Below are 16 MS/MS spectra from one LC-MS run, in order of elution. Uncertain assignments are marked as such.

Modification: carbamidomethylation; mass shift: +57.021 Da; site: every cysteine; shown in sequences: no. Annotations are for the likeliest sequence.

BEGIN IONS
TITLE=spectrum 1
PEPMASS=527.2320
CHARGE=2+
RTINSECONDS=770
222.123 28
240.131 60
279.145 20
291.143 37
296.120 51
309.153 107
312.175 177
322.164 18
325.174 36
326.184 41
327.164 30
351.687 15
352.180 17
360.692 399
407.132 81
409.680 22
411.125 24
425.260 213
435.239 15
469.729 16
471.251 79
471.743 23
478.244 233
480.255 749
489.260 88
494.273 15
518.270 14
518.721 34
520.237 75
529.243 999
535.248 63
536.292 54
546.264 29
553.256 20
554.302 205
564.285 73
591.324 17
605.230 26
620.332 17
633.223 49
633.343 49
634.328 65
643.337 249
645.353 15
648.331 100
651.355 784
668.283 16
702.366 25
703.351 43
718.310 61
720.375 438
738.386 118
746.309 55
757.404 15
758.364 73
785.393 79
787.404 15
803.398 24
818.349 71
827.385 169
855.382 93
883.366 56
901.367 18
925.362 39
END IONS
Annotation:
mz,ion
411.125,b(3)
478.244,parent-H3PO4++
518.721,parent-NH3++
643.337,y(5)
668.283,b(6)-H3PO4
758.364,y(6)
827.385,y(7)-H3PO4
925.362,y(7)
Candidate: KS(ph)DPEELR
Confidence: good, 90%
Elemental formula: C40H69N12O19P
Calculated monoisotopic mass: 1052.4540 Da
Explained intensity: 12%
Organism: Homo sapiens

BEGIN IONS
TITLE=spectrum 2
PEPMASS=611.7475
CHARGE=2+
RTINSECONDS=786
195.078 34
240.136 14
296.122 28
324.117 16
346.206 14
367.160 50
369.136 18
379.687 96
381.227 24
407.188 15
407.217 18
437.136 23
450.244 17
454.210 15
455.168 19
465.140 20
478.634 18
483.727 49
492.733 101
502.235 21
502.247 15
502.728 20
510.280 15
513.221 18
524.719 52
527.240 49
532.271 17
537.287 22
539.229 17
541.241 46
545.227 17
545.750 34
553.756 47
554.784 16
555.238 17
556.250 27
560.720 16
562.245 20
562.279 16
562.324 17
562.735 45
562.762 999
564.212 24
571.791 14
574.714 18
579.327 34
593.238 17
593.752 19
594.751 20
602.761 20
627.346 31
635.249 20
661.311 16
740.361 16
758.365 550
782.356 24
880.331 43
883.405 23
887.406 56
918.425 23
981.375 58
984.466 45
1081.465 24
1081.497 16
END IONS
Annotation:
mz,ion
346.206,y(4)
367.160,b(4)-H3PO4
379.687,y(8)++
465.140,b(4)
483.727,y(10)-H2O++
492.733,y(10)++
527.240,y(11)-H3PO4++
532.271,y(6)
555.238,internal PEGEAA
562.762,parent-H3PO4++
661.311,y(7)
740.361,y(8)-H2O
758.365,y(8)
887.406,y(9)
984.466,y(10)
Candidate: AS(ph)PEPEGEAAGK
Confidence: firm, 99%
Elemental formula: C47H76N13O23P
Calculated monoisotopic mass: 1221.4915 Da
Explained intensity: 64%
Organism: Homo sapiens

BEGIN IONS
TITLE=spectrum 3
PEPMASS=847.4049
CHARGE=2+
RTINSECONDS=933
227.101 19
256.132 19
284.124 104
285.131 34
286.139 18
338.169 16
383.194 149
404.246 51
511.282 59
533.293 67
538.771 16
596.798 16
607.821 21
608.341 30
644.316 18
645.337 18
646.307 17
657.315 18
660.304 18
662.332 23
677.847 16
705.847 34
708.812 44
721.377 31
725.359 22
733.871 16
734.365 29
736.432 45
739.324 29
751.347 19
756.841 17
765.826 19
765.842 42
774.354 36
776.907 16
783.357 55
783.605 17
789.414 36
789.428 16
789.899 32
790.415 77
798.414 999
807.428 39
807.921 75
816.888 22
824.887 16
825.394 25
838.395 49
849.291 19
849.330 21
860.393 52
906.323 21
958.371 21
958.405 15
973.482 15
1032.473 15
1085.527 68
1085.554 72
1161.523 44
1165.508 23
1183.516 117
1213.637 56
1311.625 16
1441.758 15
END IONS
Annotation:
mz,ion
286.139,b(3)
511.282,b(5)
608.341,b(6)
725.359,b(14)-H3PO4++
765.842,b(14)-NH3++
774.354,b(14)++
789.428,b(8)-H2O
790.415,b(8)-NH3
798.414,parent-H3PO4++
807.428,b(8)
838.395,parent-H2O++
1085.527,y(10)-H3PO4
1165.508,y(10)-H2O
1183.516,y(10)
Candidate: TPSKPPAQLS(ph)PS(ph)VPK
Confidence: tentative, 55%
Lower-ranked matches: TPSPKPAQLS(ph)PS(ph)VPK [speculative, 30%]

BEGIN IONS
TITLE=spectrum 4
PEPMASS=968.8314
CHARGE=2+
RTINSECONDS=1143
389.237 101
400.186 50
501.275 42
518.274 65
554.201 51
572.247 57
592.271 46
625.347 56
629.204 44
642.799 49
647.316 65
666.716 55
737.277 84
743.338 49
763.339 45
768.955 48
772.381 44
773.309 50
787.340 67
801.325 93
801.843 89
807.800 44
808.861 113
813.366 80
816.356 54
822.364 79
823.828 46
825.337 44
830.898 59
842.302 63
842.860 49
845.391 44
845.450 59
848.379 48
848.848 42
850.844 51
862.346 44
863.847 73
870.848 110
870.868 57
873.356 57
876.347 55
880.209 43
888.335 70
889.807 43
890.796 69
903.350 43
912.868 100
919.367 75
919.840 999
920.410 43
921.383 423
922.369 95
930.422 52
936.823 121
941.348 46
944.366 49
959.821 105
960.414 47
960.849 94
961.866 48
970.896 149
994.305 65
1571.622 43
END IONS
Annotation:
mz,ion
389.237,y(3)
518.274,y(4)
647.316,y(5)
845.391,y(7)-H3PO4
919.840,parent-H3PO4++
959.821,parent-H2O++
994.305,b(9)
Candidate: (pyro)-QGEDNS(ph)TAQDT(ph)EELEK
Confidence: tentative, 45%
Lower-ranked matches: (pyro)-QGEDNST(ph)AQDT(ph)EELEK [speculative, 35%]; (pyro)-QGEDNS(ph)T(ph)AQDTEELEK [speculative, 10%]
Organism: Homo sapiens

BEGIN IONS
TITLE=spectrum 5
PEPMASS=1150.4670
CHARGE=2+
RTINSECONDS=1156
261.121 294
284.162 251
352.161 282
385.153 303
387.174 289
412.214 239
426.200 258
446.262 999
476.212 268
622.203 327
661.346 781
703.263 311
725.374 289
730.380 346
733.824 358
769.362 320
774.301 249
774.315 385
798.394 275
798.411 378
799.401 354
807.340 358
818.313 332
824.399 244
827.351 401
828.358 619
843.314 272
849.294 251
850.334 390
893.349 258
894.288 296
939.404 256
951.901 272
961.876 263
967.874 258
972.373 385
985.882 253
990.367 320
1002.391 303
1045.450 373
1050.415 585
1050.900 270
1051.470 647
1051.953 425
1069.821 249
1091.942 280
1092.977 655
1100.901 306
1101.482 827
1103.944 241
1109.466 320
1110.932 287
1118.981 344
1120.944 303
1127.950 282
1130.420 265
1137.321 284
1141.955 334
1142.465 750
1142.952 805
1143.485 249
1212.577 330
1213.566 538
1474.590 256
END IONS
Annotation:
mz,ion
446.262,y(4)
661.346,y(6)
703.263,b(6)-NH3
733.824,y(13)++
798.411,y(7)
990.367,b(9)-H3PO4
1101.482,parent-H3PO4++
1141.955,parent-NH3++
1142.465,parent-NH3++ isotope
1212.577,y(11)
Candidate: M(ox)LENTDNSS(ph)PSTEHSQGLEK
Confidence: fair, 70%
Lower-ranked matches: M(ox)LENTDNS(ph)SPSTEHSQGLEK [speculative, 10%]

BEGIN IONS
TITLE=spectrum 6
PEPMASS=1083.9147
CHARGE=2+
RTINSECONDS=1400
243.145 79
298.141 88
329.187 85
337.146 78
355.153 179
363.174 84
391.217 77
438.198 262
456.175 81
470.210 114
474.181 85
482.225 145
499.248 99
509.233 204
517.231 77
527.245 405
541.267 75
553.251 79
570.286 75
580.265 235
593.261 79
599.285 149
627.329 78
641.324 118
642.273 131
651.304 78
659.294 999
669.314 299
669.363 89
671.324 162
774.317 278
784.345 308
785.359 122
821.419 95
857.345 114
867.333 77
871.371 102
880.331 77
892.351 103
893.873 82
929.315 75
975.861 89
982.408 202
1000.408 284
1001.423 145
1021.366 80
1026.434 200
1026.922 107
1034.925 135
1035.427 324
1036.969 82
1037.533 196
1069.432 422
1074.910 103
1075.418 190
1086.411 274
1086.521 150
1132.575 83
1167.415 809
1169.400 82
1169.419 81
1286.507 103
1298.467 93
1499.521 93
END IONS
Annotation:
mz,ion
337.146,b(4)-H2O
355.153,b(4)
438.198,b(5)-H2O
499.248,a(6)
509.233,b(6)-H2O
527.245,b(6)
580.265,b(7)-H2O
641.324,a(8)
642.273,y(5)-NH3
651.304,b(8)-H2O
659.294,y(5)
669.314,b(8)
774.317,y(6)
784.345,b(9)
857.345,y(7)-H3PO4
871.371,b(10)
982.408,b(11)-H2O
1000.408,b(11)
1034.925,parent-H3PO4++
1035.427,parent-H3PO4++ isotope
1069.432,y(9)-H3PO4
1074.910,parent-H2O++
1075.418,parent-NH3++
1167.415,y(9)
Candidate: GPAETAAADSEPDT(ph)DPEEER
Confidence: good, 90%
Elemental formula: C83H128N23O43P
Calculated monoisotopic mass: 2165.8274 Da
Explained intensity: 60%
Organism: Homo sapiens

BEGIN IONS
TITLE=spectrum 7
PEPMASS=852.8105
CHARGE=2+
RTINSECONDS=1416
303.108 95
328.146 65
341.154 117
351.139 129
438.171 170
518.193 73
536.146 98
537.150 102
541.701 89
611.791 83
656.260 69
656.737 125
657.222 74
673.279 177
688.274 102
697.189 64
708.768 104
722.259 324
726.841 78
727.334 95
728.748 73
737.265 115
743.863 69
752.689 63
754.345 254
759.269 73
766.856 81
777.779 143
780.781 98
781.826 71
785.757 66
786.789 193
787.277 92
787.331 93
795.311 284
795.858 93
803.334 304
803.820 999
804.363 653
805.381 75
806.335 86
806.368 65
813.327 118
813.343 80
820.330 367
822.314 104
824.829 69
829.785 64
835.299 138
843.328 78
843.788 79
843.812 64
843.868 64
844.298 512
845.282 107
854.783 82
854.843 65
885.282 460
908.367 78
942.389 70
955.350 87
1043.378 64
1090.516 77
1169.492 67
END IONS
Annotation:
mz,ion
351.139,b(4)-H2O
438.171,b(5)-H3PO4
536.146,b(5)
656.737,b(12)++
673.279,b(13)-H3PO4++
688.274,y(12)-H3PO4++
722.259,b(13)++
728.748,y(12)-NH3++
737.265,y(12)++
777.779,b(14)-H2O++
780.781,y(13)++
786.789,b(14)++
803.820,parent-H3PO4++
820.330,y(7)
843.812,parent-H2O++
844.298,parent-NH3++
885.282,b(8)
Candidate: GSSHS(ph)PDHPGCLMEN
Confidence: firm, 98%
Elemental formula: C64H98N21O28PS2
Calculated monoisotopic mass: 1703.6069 Da
Explained intensity: 45%
Organism: Homo sapiens

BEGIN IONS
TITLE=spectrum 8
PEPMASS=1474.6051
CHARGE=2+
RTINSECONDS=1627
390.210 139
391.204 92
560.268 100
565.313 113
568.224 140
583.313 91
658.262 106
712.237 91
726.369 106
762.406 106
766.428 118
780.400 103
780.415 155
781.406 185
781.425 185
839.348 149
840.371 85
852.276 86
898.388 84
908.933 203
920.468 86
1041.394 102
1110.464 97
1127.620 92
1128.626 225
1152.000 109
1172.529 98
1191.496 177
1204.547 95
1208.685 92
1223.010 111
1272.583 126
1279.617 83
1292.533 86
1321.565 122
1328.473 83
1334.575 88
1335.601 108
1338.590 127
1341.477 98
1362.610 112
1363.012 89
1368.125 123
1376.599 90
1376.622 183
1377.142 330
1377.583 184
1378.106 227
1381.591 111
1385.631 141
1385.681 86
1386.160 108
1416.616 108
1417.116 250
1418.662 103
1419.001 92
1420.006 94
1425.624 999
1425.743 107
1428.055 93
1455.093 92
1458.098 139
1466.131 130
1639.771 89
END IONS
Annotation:
mz,ion
390.210,y(3)
565.313,b(5)-H3PO4
762.406,y(7)-H2O
780.415,y(7)
1127.620,y(10)
1172.529,y(21)-H3PO4++
1334.575,y(23)++
1338.590,b(24)-H3PO4++
1425.624,parent-H3PO4++
Candidate: LS(ph)PERSSDS(ph)ESNENEPHLPHGVSQR
Confidence: speculative, 20%
Lower-ranked matches: LS(ph)PERSS(ph)DSESNENEPHLPHGVSQR [speculative, 20%]; LS(ph)PERSSDSES(ph)NENEPHLPHGVSQR [speculative, 20%]; LS(ph)PERS(ph)SDSESNENEPHLPHGVSQR [speculative, 10%]

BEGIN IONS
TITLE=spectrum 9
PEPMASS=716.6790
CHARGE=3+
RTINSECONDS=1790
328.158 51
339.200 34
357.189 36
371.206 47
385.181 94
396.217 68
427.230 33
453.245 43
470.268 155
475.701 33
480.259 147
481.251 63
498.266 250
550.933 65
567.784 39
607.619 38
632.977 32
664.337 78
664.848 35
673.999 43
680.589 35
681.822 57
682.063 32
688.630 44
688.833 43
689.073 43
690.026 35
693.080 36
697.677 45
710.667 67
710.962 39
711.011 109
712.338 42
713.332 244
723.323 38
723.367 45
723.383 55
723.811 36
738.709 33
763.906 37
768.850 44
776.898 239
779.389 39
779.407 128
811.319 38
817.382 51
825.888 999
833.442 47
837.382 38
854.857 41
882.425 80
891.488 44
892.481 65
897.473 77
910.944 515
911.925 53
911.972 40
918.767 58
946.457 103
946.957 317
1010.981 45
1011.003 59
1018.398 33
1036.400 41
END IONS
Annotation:
mz,ion
328.158,b(5)
339.200,internal LPQ
357.189,a(6)
385.181,b(6)
470.268,a(7)
480.259,b(7)-H2O
498.266,b(7)
664.337,y(11)-H3PO4++
697.677,y(19)+++
710.667,parent-H2O+++
711.011,parent-NH3+++
713.332,y(11)++
723.383,b(9)
768.850,y(12)-NH3++
776.898,y(13)-H3PO4++
779.407,y(6)
817.382,y(13)-NH3++
825.888,y(13)++
833.442,y(14)-H3PO4++
882.425,y(14)++
897.473,y(16)-H3PO4++
910.944,y(15)++
946.457,y(16)++
Candidate: GAGAAGLPQPPRES(ph)PQLHER
Confidence: good, 90%
Elemental formula: C88H143N30O31P
Calculated monoisotopic mass: 2147.0273 Da
Explained intensity: 64%
Organism: Homo sapiens

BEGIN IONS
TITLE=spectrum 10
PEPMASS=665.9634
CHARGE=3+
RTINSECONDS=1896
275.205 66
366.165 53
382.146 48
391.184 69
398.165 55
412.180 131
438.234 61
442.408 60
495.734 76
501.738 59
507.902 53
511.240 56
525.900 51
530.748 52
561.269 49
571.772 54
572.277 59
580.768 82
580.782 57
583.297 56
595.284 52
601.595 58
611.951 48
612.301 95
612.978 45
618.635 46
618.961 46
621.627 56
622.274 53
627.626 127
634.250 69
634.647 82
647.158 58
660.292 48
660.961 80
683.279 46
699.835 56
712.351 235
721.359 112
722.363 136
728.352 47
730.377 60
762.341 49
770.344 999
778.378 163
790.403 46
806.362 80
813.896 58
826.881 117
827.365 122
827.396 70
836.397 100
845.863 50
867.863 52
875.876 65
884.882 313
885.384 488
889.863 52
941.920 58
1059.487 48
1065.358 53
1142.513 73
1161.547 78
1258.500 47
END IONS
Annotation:
mz,ion
275.205,y(2)
398.165,internal DNPA
438.234,y(7)++
495.734,y(8)++
580.782,y(10)-H3PO4++
660.292,parent-NH3+++
721.359,b(8)-NH3
770.344,y(13)++
778.378,y(14)-H3PO4++
827.365,y(14)++
875.876,y(15)-H2O++
884.882,y(15)++
885.384,y(15)++ isotope
1059.487,y(9)-H3PO4
1258.500,y(10)
Candidate: GGIDNPAITS(ph)DQELDDKK
Confidence: fair, 75%
Lower-ranked matches: GGIDNPAIT(ph)SDQELDDKK [speculative, 15%]
Organism: Homo sapiens

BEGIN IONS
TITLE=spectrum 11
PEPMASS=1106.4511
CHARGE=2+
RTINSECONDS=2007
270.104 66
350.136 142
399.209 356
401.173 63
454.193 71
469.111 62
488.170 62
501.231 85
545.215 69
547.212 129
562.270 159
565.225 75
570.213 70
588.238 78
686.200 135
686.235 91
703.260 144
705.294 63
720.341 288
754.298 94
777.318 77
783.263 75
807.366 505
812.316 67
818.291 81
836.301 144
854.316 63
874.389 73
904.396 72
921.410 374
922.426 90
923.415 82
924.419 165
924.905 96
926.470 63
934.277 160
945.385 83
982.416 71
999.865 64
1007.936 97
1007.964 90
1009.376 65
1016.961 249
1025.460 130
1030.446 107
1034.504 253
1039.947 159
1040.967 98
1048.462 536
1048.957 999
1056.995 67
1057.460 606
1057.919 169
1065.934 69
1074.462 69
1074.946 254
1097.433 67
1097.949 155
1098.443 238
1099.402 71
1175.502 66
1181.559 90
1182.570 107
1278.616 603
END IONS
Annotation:
mz,ion
350.136,b(3)
399.209,y(3)
501.231,b(5)-CH4SO
547.212,b(5)-H2O
562.270,y(4)
565.225,b(5)
720.341,y(6)
807.366,y(7)
836.301,b(8)-H3PO4
904.396,y(8)-NH3
921.410,y(8)
934.277,b(8)
982.416,y(17)++
1034.504,y(9)
1057.460,parent-H3PO4++
1097.433,parent-H2O++
1097.949,parent-NH3++
1098.443,parent-NH3++ isotope
1181.559,y(10)
1182.570,y(10) isotope
1278.616,y(11)
Candidate: TM(ox)TTNSS(ph)DPFLNSGTYHSR
Confidence: fair, 65%
Lower-ranked matches: TM(ox)TTNS(ph)SDPFLNSGTYHSR [speculative, 30%]
Organism: Homo sapiens

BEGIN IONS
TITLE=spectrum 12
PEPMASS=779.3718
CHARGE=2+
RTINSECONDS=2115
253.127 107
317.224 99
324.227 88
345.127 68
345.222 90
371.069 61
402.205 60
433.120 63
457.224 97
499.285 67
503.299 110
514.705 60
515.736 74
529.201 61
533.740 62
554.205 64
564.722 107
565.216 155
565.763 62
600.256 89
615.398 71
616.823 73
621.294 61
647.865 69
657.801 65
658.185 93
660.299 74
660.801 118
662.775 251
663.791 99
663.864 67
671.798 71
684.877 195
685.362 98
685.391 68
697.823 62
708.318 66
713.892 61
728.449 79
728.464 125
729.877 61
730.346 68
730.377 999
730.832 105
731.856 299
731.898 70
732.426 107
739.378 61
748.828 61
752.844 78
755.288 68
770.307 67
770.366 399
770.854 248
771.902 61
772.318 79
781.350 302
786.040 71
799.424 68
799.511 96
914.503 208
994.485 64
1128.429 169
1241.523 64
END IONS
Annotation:
mz,ion
317.224,y(3)
499.285,y(10)-H2O++
515.736,b(10)-H3PO4++
529.201,b(9)++
564.722,b(10)++
658.185,b(5)
671.798,y(12)++
728.464,y(7)
730.377,parent-H3PO4++
770.366,parent-H2O++
770.854,parent-NH3++
799.511,y(8)
1128.429,b(10)
1241.523,b(11)
Candidate: KSCS(ph)DTALNAIVAK
Confidence: tentative, 45%
Lower-ranked matches: KS(ph)CSDTALNAIVAK [tentative, 40%]; KSCSDT(ph)ALNAIVAK [speculative, 10%]
Organism: Homo sapiens

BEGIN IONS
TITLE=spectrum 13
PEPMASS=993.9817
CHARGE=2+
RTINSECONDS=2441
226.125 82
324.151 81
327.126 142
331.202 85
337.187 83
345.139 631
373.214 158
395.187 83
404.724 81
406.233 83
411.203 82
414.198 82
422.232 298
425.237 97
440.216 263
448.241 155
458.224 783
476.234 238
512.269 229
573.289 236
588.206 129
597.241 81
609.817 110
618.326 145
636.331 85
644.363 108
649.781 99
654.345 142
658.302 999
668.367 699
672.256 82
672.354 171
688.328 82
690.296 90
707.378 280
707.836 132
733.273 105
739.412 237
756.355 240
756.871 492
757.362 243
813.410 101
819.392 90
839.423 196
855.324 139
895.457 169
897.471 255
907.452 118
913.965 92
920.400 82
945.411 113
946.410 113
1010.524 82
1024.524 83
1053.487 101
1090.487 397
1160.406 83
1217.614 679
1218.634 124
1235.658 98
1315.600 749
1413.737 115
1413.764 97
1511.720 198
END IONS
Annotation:
mz,ion
345.139,b(4)-H2O
373.214,y(3)
448.241,a(5)
458.224,b(5)-H2O
476.234,b(5)
573.289,b(6)
644.363,a(7)
649.781,y(12)-NH3++
654.345,b(7)-H2O
658.302,y(12)++
668.367,y(6)
672.354,b(7)
707.378,y(14)-H3PO4++
707.836,y(13)++
739.412,y(7)
756.355,y(14)++
895.457,y(9)-H3PO4
897.471,b(9)
1090.487,y(10)
1217.614,y(12)-H3PO4
1315.600,y(12)
1413.737,y(14)-H3PO4
1511.720,y(14)
Candidate: SSSTLPVPQPSS(ph)APPTPTR
Confidence: tentative, 55%
Lower-ranked matches: SSSTLPVPQPS(ph)SAPPTPTR [speculative, 35%]
Organism: Homo sapiens

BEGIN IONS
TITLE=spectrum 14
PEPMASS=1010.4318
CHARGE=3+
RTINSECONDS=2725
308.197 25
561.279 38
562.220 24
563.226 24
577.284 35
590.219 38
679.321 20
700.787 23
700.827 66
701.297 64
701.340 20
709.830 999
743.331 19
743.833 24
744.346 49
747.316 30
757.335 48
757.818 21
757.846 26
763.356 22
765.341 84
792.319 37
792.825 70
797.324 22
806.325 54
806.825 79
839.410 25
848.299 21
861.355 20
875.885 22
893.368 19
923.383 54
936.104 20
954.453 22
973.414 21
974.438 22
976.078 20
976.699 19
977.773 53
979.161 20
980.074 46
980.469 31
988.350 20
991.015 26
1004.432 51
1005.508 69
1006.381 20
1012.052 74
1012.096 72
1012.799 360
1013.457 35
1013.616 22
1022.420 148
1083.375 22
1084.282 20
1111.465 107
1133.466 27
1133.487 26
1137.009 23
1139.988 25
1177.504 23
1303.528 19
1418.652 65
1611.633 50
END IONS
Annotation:
mz,ion
308.197,internal PLP
590.219,internal PDS(ph)PL
700.827,y(13)-H2O++
709.830,y(13)++
763.356,y(7)
765.341,b(8)
923.383,y(8)
977.773,parent-H3PO4+++
1004.432,y(18)++
1022.420,b(10)
1111.465,y(10)
1303.528,b(13)-H3PO4
1418.652,y(13)
1611.633,b(15)
Candidate: YPASATSSPCPDS(ph)PLPPLSTCGESSVER
Confidence: good, 85%
Elemental formula: C123H194N33O50PS2
Calculated monoisotopic mass: 3028.2831 Da
Explained intensity: 48%
Organism: Homo sapiens

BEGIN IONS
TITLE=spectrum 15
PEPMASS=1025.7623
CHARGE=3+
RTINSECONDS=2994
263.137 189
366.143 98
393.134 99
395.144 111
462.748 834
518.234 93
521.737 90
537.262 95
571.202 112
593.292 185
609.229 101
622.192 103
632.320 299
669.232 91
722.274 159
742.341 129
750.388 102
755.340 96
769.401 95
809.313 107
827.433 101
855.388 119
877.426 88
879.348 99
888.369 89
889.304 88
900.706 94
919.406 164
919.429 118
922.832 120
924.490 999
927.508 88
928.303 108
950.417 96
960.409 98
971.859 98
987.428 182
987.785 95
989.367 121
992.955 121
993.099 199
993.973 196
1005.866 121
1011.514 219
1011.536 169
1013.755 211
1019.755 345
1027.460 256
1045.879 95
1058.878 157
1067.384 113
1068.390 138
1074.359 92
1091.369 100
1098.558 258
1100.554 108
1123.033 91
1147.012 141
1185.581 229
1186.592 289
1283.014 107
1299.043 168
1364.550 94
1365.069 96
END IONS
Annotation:
mz,ion
393.134,b(4)
462.748,y(8)++
518.234,y(4)
593.292,y(11)++
622.192,b(6)-H2O
827.433,y(7)
919.429,y(17)++
924.490,y(8)
928.303,b(10)
992.955,y(18)++
993.099,parent-H3PO4+++
1011.536,y(9)
1019.755,parent-H2O+++
1091.369,b(11)
1098.558,y(10)
1185.581,y(11)
1186.592,y(11) isotope
Candidate: SSMSSCGSSGYFSSS(ph)PTLSSSPPVLCNPK
Confidence: tentative, 55%
Lower-ranked matches: SSMSSCGSSGYFSS(ph)SPTLSSSPPVLCNPK [speculative, 15%]; SSMSSCGSSGYFS(ph)SSPTLSSSPPVLCNPK [speculative, 10%]; SSMSSCGSSGYFSSSPT(ph)LSSSPPVLCNPK [speculative, 5%]
Organism: Homo sapiens

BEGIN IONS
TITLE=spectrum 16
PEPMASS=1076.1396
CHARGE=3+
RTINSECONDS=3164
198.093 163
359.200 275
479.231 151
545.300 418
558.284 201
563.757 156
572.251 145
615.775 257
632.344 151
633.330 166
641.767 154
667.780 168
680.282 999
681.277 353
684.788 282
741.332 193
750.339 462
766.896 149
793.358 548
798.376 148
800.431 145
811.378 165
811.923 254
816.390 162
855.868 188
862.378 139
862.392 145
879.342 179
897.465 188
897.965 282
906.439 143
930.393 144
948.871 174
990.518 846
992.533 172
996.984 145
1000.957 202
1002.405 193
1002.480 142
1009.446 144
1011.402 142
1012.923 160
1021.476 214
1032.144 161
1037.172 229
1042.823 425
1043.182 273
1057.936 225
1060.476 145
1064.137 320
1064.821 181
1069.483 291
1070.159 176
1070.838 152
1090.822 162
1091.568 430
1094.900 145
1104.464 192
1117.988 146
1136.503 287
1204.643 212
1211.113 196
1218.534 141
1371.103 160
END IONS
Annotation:
mz,ion
545.300,b(5)
572.251,b(11)++
615.775,b(12)++
667.780,y(12)-H2O++
680.282,y(6)
750.339,b(15)-H2O++
766.896,b(16)-H3PO4++
793.358,y(7)
800.431,b(8)-H3PO4
811.378,b(7)
906.439,y(8)
996.984,b(20)-H3PO4++
1021.476,y(9)
1070.159,parent-H2O+++
1136.503,y(10)
Candidate: RLSTSS(ph)VSSTGSSSLLEDSEDDLLSDSESR
Confidence: speculative, 20%
Lower-ranked matches: RLSTSSVS(ph)STGSSSLLEDSEDDLLSDSESR [speculative, 20%]; RLSTS(ph)SVSSTGSSSLLEDSEDDLLSDSESR [speculative, 10%]; RLSTSSVSS(ph)TGSSSLLEDSEDDLLSDSESR [speculative, 10%]

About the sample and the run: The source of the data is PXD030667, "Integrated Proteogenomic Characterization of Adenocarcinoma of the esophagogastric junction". The sample analysed here came from Homo sapiens. The proteins had been digested by trypsin. Instrument used: autoflex.